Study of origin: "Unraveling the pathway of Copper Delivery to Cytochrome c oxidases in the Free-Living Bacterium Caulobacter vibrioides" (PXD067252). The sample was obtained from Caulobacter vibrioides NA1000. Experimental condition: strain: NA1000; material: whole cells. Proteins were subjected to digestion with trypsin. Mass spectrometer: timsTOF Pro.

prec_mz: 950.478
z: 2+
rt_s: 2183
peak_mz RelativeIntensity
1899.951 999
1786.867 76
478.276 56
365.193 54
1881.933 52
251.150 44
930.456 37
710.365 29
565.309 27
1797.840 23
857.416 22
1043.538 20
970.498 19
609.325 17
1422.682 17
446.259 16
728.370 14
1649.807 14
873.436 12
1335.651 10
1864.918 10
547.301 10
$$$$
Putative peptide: IHNLSYELGYTYGELK
Match confidence: very strong, 99%
Modified residues: none; Bonds covered: 12 of 15; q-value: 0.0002; Protein match: TonB-dependent outer membrane receptor ChvT (chvT, A0A0H3CCA6); Residues: 508-523; Species: Caulobacter vibrioides; Neutral mass: 1898.941 Da; Specificity: one end was not made by the enzyme; Order not fixed by the main ion series: G13-K16
Ions assigned: 251.150 b(2), 365.193 b(3), 446.259 y(4), 478.276 b(4), 547.301 b(5)-H2O, 565.309 b(5), 609.325 y(5), 710.365 y(6), 728.370 b(6), 857.416 b(7), 873.436 y(7), 930.456 y(8), 970.498 b(8), 1043.538 y(9), 1335.651 y(11), 1422.682 y(12), 1649.807 y(14), 1786.867 y(15), 1899.951 parent